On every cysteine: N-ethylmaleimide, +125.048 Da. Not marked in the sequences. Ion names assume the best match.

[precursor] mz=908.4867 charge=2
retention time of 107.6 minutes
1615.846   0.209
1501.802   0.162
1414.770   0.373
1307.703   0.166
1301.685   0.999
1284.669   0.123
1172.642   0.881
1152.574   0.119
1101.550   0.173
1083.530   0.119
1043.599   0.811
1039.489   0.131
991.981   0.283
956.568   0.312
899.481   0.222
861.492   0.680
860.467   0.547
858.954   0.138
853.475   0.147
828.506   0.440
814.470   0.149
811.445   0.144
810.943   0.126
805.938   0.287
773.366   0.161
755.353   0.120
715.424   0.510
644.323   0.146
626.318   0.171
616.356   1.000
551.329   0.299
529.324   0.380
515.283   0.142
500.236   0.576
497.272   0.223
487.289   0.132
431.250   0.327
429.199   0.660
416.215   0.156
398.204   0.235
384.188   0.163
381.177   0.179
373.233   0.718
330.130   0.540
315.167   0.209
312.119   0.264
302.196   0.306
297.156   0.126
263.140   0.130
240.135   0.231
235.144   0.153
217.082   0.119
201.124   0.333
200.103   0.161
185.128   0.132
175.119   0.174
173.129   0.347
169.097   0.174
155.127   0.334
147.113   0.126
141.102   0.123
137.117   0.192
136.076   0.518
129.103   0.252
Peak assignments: 616.356 -> y6, 1301.685 -> y12, 1172.642 -> y11, 1043.599 -> y10, 373.233 -> y3, 715.424 -> y7, 828.506 -> y8, 529.324 -> y5, 1414.770 -> y13, 173.129 -> a2, 155.127 -> y1, 201.124 -> b2, 956.568 -> y9, 302.196 -> y2, 240.135 -> b3-H2O, 497.272 -> b6-H2O, 899.481 -> p-H2O^2, 315.167 -> b4, 1615.846 -> y16, 137.117 -> y1-H2O, 1101.550 -> b11, 626.318 -> b7-H2O, 384.188 -> b5-H2O, 1501.802 -> y14, 773.366 -> b8, 644.323 -> b7, 515.283 -> b6, 858.954 -> y17^2, 487.289 -> a6, 297.156 -> b4-H2O, 1284.669 -> y12-NH3, 755.353 -> b8-H2O, 217.082 -> ES internal, 1083.530 -> b11-H2O
Putative peptide: VTGGSLEESQLVSGVAFK(+8.01) - high
Calculated mass: 1814.9505 Da; Precursor mass error: +4.6 ppm; Share of listed intensity explained: 58%; Organism: Drosophila melanogaster

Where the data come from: This one is from Drosophila melanogaster. Experimental condition: strain: S2R+; material: cells; silac mix: Hakai knockdown (heavy) vs lacZ control knockdown (light), forward. The digest was prepared with trypsin. The mass spectrometer used was Q Exactive Plus, with HCD as the fragmentation method.